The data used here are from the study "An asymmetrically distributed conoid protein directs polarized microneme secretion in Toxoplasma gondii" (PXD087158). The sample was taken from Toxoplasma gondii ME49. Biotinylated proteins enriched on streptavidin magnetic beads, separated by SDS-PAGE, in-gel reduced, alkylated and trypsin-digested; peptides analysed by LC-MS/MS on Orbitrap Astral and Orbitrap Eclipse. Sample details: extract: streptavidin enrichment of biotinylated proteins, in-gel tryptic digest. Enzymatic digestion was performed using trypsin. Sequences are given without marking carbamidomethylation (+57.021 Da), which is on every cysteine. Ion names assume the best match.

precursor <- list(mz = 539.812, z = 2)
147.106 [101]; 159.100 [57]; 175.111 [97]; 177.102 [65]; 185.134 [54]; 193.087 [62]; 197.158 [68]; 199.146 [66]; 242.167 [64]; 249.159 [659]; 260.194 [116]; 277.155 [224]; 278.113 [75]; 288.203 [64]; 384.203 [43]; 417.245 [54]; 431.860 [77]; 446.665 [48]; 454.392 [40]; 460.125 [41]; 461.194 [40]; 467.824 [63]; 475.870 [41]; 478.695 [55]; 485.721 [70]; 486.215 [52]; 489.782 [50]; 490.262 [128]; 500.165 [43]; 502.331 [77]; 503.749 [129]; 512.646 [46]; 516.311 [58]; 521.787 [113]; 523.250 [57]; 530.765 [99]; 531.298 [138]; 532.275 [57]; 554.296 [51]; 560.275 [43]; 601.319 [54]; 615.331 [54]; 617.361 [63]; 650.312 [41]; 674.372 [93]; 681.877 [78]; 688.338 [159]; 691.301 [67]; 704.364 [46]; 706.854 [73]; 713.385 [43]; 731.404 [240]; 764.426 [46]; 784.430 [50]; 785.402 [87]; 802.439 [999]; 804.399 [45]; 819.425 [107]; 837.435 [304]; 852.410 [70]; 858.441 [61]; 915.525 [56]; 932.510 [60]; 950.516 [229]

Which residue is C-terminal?
K, lysine.

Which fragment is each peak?
260.194,y2 +LK
502.331,y4 +LE
674.372,y6 +GD
837.435,y7 +Y
950.516,y8 +L
819.425,b7
932.510,b8 +L
560.275,b5-17
531.298,prec-17^2

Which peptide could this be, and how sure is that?
KLYGDLELK
Conf.: 0.99